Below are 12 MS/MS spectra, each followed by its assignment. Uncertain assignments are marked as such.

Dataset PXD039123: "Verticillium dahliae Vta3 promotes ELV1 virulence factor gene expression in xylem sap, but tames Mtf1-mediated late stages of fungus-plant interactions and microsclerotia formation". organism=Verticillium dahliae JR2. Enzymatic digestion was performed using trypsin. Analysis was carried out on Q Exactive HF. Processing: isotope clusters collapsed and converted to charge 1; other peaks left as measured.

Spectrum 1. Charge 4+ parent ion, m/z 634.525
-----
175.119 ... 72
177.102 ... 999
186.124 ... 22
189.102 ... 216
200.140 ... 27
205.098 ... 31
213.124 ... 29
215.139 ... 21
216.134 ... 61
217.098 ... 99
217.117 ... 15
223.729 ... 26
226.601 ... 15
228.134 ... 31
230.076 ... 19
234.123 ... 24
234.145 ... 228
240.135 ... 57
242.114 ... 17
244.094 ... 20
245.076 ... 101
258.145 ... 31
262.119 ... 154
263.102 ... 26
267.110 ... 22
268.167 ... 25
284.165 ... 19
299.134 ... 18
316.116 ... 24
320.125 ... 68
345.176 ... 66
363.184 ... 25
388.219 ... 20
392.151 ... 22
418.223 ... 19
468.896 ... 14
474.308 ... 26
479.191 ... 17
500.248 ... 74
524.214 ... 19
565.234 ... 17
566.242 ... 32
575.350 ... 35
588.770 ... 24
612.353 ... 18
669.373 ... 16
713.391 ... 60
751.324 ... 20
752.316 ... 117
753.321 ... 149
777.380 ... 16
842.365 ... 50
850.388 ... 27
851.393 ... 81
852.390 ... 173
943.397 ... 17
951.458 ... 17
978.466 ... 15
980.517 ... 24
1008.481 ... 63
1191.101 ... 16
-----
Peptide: [+57.0215]-FGFDEAKDNYDNAYRGDHESK 35%
Matched peaks:
y2+: 234.145
y3+: 363.184
y4+: 500.248
y10++: 588.770
b1+: 205.098
b2+: 262.119
b4+: 524.214
b7+: 852.390
y2-H2O+: 216.134
y2-NH3+: 217.117
y3-H2O+: 345.176
y4-NH3++: 242.114
y5-H2O++: 299.134
a1+: 177.102
a2+: 234.123
int. AK: 200.140
int. DN: 230.076
int. DE: 245.076
int. FD: 263.102
int. HE: 267.110
int. DEA: 316.116
int. GFD: 320.125

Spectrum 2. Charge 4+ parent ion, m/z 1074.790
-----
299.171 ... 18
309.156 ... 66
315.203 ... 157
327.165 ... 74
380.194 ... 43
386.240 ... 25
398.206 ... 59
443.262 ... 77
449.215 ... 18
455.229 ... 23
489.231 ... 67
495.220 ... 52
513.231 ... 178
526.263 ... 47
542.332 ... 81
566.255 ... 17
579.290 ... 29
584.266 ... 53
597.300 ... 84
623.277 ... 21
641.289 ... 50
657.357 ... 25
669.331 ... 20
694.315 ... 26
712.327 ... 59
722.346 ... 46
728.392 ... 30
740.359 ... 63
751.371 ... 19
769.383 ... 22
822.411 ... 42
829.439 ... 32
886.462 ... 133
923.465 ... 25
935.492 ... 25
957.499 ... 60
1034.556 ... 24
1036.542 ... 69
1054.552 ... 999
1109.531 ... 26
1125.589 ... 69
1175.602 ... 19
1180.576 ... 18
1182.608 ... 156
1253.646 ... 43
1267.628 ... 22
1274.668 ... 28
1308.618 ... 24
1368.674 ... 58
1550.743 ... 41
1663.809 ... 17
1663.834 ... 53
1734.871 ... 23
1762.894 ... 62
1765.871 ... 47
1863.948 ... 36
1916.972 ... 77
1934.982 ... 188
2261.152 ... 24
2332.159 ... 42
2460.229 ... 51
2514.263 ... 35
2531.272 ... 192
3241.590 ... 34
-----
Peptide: ALFPDLAARSEADLYEHFGLLGPRSILAHC[+57.0215]TVMTDYDK selected as M+3 60%
Matched peaks:
y5+: 641.289
y22+: 2531.272
b6+: 657.357
b7+: 728.392
b16+: 1762.894
b29+++: 1054.552
b35++: 1934.982
y5-H2O+: 623.277
y22-NH3+: 2514.263
b5-H2O+: 526.263
a16+: 1734.871

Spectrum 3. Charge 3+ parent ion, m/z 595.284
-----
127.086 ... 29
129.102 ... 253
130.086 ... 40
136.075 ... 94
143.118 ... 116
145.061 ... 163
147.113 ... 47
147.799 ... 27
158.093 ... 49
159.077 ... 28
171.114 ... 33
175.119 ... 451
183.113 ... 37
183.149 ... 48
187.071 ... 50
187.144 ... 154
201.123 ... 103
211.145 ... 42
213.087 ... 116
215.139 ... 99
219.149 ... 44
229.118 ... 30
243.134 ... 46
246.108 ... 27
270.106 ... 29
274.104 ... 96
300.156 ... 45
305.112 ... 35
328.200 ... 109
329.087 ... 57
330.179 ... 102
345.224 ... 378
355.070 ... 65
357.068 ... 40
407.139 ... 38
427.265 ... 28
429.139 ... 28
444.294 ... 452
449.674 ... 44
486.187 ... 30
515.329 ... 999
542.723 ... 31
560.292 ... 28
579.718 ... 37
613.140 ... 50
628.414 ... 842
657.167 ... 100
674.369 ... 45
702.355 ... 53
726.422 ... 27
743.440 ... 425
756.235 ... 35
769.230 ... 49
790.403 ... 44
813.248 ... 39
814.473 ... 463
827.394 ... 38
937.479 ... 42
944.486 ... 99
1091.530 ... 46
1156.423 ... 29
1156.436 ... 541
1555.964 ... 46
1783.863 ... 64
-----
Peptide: SGETEDVTIADIAVGLR, carrying a calcium ion in place of two protons (+37.947 Da) at an undetermined site 90%
Matched peaks:
y1+: 175.119
y3+: 345.224
y4+: 444.294
y5+: 515.329
y6+: 628.414
y7+: 743.440
y8+: 814.473
b2+: 145.061
b3+: 274.104
b6+: 657.167
b7+: 756.235
b11+: 1156.436
y1-NH3+: 158.093
y3-NH3+: 328.200
y4-NH3+: 427.265
a3+: 246.108
int. AV-CO: 143.118
int. GE-CO: 159.077
int. AV: 171.114
int. VT-H2O: 183.113
int. GE: 187.071
int. TI-CO: 187.144
int. VT: 201.123
int. TI: 215.139
int. DI: 229.118
int. IAD: 300.156

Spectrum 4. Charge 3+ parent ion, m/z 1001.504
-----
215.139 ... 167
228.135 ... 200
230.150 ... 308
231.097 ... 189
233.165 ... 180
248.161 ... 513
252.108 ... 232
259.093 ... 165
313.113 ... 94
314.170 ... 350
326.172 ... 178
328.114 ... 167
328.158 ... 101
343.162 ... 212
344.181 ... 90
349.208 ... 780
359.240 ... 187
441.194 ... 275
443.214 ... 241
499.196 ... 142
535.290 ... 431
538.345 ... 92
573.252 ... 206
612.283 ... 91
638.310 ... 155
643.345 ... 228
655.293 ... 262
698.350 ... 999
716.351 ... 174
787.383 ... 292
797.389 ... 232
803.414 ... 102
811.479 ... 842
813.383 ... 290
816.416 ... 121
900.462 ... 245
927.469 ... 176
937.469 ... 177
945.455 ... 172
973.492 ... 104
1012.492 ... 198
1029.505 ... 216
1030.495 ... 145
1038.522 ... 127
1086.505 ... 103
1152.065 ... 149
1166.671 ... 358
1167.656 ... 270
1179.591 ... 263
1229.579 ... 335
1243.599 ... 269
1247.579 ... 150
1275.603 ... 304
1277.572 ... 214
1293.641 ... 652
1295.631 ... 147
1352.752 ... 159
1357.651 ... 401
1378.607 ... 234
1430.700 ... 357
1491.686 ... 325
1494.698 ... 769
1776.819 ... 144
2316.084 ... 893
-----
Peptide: ALEETKDLEYTIVHNGM[+15.9949]LLDYWTTK selected as M+3 99%
Matched peaks:
y2+: 248.161
y3+: 349.208
y4+: 535.290
y5+: 698.350
y6+: 813.383
y10+: 1243.599
y11+: 1357.651
y12+: 1494.698
y13++: 797.389
b3+: 314.170
b4+: 443.214
b7+: 787.383
b8+: 900.462
b9+: 1029.505
b11+: 1293.641
y2-H2O+: 230.150
y12-CH4SO+: 1430.700
b9-NH3+: 1012.492
b11-H2O+: 1275.603
b11-H2O++: 638.310
int. TI: 215.139
int. ET: 231.097
int. HN: 252.108
int. EE: 259.093

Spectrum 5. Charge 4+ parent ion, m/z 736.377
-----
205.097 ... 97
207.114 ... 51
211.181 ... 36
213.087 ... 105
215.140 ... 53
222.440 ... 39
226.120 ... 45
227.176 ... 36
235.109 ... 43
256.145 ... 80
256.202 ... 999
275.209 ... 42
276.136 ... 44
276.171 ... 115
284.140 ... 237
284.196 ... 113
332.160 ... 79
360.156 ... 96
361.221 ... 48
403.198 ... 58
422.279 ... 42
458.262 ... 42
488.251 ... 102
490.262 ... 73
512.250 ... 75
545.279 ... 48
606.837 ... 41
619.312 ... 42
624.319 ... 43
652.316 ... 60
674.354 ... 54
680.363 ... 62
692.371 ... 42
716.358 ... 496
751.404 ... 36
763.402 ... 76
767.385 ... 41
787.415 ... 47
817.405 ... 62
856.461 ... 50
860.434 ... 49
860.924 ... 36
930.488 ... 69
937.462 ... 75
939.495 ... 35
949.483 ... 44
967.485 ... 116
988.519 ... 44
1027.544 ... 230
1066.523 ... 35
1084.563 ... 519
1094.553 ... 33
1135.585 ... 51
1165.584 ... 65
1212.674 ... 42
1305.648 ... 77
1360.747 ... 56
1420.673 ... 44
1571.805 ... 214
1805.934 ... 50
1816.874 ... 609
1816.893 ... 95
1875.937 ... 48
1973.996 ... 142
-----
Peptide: GFASFTDKLPAYAPDFKGPLTPEESVR selected as M+2 99%
Matched peaks:
y3+: 361.221
y4+: 490.262
y5+: 619.312
y6+: 716.358
y7+: 817.405
y8+: 930.488
y9+: 1027.544
y10+: 1084.563
y11+: 1212.674
y11++: 606.837
y12++: 680.363
y14+: 1571.805
y16+: 1805.934
y18+: 1973.996
y21++: 1165.584
b2+: 205.097
b3+: 276.136
b9+: 967.485
b11+: 1135.585
b9-H2O+: 949.483
a9+: 939.495
int. PAY: 332.160
int. PDF: 360.156
int. PAYA: 403.198
int. TDKL: 458.262
int. PDFK: 488.251

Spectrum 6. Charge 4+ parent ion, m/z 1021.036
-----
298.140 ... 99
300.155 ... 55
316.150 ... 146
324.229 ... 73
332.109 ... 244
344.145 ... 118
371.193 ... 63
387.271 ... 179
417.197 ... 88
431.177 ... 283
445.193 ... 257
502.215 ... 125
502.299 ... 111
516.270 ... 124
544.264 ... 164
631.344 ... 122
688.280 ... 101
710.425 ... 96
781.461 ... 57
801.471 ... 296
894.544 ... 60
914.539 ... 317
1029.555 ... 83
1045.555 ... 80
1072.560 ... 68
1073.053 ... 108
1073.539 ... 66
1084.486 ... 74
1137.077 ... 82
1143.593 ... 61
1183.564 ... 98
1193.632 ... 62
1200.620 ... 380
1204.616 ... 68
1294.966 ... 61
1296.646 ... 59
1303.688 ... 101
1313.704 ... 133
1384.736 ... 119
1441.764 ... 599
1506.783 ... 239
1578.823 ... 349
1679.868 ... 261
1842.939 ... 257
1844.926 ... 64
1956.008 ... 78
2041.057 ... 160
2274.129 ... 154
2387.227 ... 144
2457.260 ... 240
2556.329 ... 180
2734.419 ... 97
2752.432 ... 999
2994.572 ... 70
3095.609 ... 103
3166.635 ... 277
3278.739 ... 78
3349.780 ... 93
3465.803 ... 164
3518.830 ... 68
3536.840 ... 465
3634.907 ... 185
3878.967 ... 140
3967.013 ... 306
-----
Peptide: ISDEVADAIATNKPVVALESTIYTHGALGNDLGLEDIVR selected as M+1 98%
Matched peaks:
y3+: 387.271
y4+: 502.299
y5+: 631.344
y8+: 914.539
y9+: 1029.555
y10+: 1143.593
y11+: 1200.620
y12+: 1313.704
y13+: 1384.736
y14+: 1441.764
y15+: 1578.823
y16+: 1679.868
y17+: 1842.939
y18+: 1956.008
y20++: 1072.560
y21++: 1137.077
y22++: 1193.632
y23+: 2457.260
y24+: 2556.329
y26+: 2752.432
y28+: 2994.572
y29+: 3095.609
y33+: 3465.803
y34+: 3536.840
y38+: 3967.013
b3+: 316.150
b4+: 445.193
b5+: 544.264
b31+: 3166.635
y26-H2O+: 2734.419
y34-H2O+: 3518.830
b3-H2O+: 298.140
b12-NH3+: 1183.564
b15-H2O+: 1506.783
a4+: 417.197
a5+: 516.270
int. EVA: 300.155
int. SDE: 332.109
int. DEV: 344.145
int. ADAI: 371.193
int. SDEV: 431.177
y20++ isotope: 1073.053

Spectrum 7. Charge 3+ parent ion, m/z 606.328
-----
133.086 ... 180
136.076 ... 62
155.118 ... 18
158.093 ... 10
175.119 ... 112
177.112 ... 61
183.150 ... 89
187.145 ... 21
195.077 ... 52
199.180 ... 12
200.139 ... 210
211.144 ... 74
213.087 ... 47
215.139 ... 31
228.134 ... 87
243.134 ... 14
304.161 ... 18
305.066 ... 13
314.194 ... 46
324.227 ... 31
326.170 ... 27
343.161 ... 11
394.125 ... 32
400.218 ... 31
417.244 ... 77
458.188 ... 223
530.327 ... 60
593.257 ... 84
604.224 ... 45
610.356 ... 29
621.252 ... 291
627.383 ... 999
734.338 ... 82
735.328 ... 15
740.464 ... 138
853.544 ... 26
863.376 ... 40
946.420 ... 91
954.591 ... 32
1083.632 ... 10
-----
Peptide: [+57.0215]-AVDDYIETLIPLLER 70%
Matched peaks:
y1+: 175.119
y2+: 304.161
y3+: 417.244
y4+: 530.327
y5+: 627.383
y5++: 314.194
y6+: 740.464
y7+: 853.544
y8+: 954.591
y9+: 1083.632
b2+: 228.134
b3+: 343.161
b4+: 458.188
b5+: 621.252
b6+: 734.338
b7+: 863.376
y1-NH3+: 158.093
y3-NH3+: 400.218
y5-NH3+: 610.356
b8-H2O+: 946.420
a2+: 200.139
a5+: 593.257
int. IP-CO: 183.150
int. TL-CO: 187.145
int. IP: 211.144
int. TL: 215.139
int. IE: 243.134
int. LIP: 324.227
int. DDY: 394.125
imm Y: 136.076

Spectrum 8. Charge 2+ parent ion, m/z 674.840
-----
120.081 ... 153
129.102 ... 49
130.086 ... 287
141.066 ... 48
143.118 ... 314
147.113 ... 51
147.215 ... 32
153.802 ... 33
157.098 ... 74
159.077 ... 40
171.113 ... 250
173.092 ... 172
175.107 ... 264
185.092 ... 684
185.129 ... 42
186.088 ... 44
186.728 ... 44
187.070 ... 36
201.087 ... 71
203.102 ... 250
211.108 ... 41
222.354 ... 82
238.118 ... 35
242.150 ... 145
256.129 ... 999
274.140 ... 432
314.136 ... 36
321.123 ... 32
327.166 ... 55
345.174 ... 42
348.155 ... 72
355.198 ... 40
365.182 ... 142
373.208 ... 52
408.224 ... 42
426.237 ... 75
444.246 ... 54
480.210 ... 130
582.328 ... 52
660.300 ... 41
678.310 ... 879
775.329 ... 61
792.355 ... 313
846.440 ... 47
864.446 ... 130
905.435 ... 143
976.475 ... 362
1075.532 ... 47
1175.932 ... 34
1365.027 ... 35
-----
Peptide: TTAVAINPTDW[+31.9898]K 90%
Matched peaks:
y1+: 147.113
y2+: 365.182
y3+: 480.210
y5+: 678.310
y6+: 792.355
y7+: 905.435
y8+: 976.475
y9+: 1075.532
b2+: 203.102
b3+: 274.140
b4+: 373.208
b5+: 444.246
y1-H2O+: 129.102
y1-NH3+: 130.086
y2-NH3+: 348.155
y5-H2O+: 660.300
y6-NH3+: 775.329
b2-H2O+: 185.092
b3-H2O+: 256.129
b4-H2O+: 355.198
b5-H2O+: 426.237
a2+: 175.107
int. AV-CO: 143.118
int. AV: 171.113
int. TA: 173.092
int. AI: 185.129
int. AVA: 242.150
int. PTD: 314.136

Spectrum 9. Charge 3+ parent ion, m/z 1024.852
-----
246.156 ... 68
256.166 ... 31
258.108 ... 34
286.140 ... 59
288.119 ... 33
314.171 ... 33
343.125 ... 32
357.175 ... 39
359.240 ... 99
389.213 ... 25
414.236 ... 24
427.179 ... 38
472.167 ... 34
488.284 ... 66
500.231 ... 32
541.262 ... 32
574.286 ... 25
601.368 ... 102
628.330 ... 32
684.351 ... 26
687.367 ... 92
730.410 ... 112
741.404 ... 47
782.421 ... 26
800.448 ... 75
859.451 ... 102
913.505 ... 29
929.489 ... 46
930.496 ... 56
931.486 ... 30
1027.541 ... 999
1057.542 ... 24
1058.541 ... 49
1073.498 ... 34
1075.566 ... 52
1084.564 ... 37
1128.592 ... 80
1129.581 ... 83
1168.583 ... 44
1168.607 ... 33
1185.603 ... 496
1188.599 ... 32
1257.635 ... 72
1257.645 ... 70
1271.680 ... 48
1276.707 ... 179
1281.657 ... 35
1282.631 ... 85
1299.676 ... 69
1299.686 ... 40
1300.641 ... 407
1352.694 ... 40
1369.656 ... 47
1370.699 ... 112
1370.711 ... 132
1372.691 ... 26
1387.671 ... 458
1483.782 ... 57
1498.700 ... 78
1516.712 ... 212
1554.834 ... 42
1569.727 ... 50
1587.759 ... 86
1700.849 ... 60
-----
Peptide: IGDATTKLEEQIALAESN[+0.9840]GTPAEELELAR selected as M+2 90%
Matched peaks:
y2+: 246.156
y3+: 359.240
y4+: 488.284
y5+: 601.368
y6+: 730.410
y7+: 859.451
y8+: 930.496
y9+: 1027.541
y10+: 1128.592
y11+: 1185.603
y12+: 1300.641
y13+: 1387.671
y14+: 1516.712
y15+: 1587.759
y16+: 1700.849
b3+: 286.140
b4+: 357.175
b7+: 687.367
b8+: 800.448
b9+: 929.489
b10+: 1058.541
b12+: 1299.676
b13+: 1370.711
b14+: 1483.782
b15+: 1554.834
y13-H2O+: 1369.656
y14-H2O+: 1498.700
y15-H2O+: 1569.727
b6-H2O+: 541.262
b11-H2O+: 1168.583
b12-H2O+: 1281.657
b12-NH3+: 1282.631
b13-H2O+: 1352.694
a12+: 1271.680
int. ALA: 256.166
int. EQ: 258.108
int. DAT: 288.119
int. LAE: 314.171
int. PAEE: 427.179
int. LEEQ: 500.231

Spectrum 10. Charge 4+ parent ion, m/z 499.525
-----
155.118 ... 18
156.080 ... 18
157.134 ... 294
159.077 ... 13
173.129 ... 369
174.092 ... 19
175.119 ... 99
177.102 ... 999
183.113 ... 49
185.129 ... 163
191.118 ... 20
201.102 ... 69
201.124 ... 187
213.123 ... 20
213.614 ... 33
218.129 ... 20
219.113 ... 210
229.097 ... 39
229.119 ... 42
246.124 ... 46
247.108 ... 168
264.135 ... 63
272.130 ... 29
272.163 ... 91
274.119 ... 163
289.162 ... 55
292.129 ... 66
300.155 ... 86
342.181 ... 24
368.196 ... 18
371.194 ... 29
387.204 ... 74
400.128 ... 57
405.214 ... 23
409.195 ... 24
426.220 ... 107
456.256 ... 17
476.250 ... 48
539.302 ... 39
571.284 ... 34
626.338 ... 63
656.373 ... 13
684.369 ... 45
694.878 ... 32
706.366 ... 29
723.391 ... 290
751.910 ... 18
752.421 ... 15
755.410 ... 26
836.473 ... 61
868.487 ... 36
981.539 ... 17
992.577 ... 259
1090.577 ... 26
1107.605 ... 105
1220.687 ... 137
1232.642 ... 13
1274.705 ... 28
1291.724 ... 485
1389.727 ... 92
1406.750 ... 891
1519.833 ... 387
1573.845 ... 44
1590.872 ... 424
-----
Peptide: [+57.0215]-FSLAIDAIDRIPSLHNR 70%
Matched peaks:
y1+: 175.119
y2+: 289.162
y3+: 426.220
y3++: 213.614
y4+: 539.302
y5+: 626.338
y6+: 723.391
y7+: 836.473
y8+: 992.577
y9+: 1107.605
y10+: 1220.687
y11+: 1291.724
y12+: 1406.750
y13+: 1519.833
y14+: 1590.872
b2+: 292.129
b3+: 405.214
b4+: 476.250
y3-NH3+: 409.195
y6-NH3+: 706.366
y9-NH3+: 1090.577
y11-NH3+: 1274.705
y12-NH3+: 1389.727
y12-H2O++: 694.878
y13-NH3++: 751.910
y14-NH3+: 1573.845
b2-H2O+: 274.119
b3-H2O+: 387.204
a1+: 177.102
a2+: 264.135
int. LA-CO: 157.134
int. SL-CO: 173.129
int. SL-H2O: 183.113
int. LA: 185.129
int. SL: 201.124
int. ID: 229.119
int. SLA: 272.163
int. AID: 300.155
int. AIDA: 371.194
int. AIDR: 456.256

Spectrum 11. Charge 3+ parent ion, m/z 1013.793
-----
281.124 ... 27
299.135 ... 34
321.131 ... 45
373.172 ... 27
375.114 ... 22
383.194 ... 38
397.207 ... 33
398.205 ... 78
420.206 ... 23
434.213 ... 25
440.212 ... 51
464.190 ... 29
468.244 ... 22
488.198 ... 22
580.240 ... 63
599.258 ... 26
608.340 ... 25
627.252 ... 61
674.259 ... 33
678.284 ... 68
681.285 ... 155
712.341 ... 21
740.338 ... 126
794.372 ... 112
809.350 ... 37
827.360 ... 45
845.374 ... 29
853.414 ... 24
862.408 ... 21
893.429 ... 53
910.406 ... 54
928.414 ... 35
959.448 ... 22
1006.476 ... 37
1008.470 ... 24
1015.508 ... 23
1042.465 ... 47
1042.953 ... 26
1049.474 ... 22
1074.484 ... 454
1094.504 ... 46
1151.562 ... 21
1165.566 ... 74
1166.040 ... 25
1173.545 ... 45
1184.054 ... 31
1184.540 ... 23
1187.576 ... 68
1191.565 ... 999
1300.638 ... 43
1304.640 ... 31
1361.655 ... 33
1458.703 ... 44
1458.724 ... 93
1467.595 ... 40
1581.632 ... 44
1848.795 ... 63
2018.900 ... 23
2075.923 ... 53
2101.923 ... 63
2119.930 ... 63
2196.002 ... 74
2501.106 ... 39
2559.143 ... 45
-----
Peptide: LSGDDADGLLC[+57.0215]EAQNPGLPSNVITC[+57.0215]GESK with a sodium ion in place of a proton (+21.982 Da) (unlocalised) 90%
Matched peaks:
y4+: 420.206
y5+: 580.240
y6+: 681.285
y7+: 794.372
y8+: 893.429
y10+: 1094.504
y11+: 1191.565
y12+: 1304.640
y13+: 1361.655
y14+: 1458.724
y20+: 2196.002
b4+: 373.172
b5+: 488.198
b7+: 674.259
b14+: 1467.595
b15+: 1581.632
b18+: 1848.795
y11-H2O+: 1173.545
int. PSN-H2O: 281.124
int. PSN: 299.135
int. SGDD: 375.114

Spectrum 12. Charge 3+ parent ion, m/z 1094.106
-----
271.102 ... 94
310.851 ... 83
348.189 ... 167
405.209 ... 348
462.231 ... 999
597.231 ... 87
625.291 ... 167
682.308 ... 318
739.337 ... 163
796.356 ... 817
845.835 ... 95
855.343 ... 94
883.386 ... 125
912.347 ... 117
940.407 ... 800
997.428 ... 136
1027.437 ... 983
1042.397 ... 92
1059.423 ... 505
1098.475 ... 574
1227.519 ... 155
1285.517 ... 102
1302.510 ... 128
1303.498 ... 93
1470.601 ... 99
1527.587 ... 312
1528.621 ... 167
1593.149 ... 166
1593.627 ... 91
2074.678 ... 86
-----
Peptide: GGSGGSH[+57.0215]GGGSGFGGESGGSYGGGEEASGSGGGYGGGSGK 35%; or [+57.0215]-GGSGGSHGGGSGFGGESGGSYGGGEEASGSGGGYGGGSGK 15%
The site of the modification is ambiguous.
Matched peaks under the best match:
y4+: 348.189
y5+: 405.209
y6+: 462.231
y7+: 625.291
y8+: 682.308
y9+: 739.337
y10+: 796.356
y11+: 883.386
y12+: 940.407
y13+: 1027.437
y14+: 1098.475
y15+: 1227.519
y18+: 1470.601
y20++: 845.835
y31++: 1285.517
b7+: 597.231
b11+: 855.343
b12+: 912.347
b13+: 1059.423
b16+: 1302.510